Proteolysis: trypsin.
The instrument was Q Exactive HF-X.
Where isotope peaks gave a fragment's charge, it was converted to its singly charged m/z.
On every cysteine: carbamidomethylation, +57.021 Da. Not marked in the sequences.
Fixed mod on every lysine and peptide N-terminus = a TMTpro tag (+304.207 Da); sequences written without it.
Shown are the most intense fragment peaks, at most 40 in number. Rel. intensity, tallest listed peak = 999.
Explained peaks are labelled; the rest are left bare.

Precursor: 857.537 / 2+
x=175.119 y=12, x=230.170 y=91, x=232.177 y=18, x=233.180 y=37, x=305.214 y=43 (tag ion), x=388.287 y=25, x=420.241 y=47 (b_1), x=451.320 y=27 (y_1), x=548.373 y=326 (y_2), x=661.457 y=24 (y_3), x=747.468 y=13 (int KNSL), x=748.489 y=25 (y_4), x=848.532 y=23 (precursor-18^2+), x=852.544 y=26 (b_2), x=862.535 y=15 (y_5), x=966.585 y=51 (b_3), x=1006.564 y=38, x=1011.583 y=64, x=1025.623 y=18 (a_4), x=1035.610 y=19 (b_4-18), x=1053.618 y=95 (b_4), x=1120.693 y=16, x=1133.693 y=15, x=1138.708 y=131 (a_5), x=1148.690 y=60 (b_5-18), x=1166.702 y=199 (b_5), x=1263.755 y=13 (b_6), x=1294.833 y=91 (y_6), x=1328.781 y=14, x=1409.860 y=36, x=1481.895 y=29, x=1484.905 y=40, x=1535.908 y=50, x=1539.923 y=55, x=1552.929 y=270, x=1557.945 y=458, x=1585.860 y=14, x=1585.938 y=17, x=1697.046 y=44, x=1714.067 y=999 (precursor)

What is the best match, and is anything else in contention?
DKNSLPK
ID confidence: very high, 99%

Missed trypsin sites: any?
missed=1; after K2.